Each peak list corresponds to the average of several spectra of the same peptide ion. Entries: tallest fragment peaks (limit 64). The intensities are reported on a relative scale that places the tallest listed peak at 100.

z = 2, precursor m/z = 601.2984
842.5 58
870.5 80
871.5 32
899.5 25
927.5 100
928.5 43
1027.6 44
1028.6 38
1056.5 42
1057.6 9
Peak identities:
870.5	b7
871.5	b7 iso1
899.5	a8 or y8-H2O
927.5	b8
928.5	b8 iso1
Sequence: RQWPC[Carbamidomethyl]AAGQK, 60% or something else, 40%

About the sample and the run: Material from Zea mays was analysed. Acquired with HCD fragmentation. MS2 resolution: low (0.5 m/z tolerance).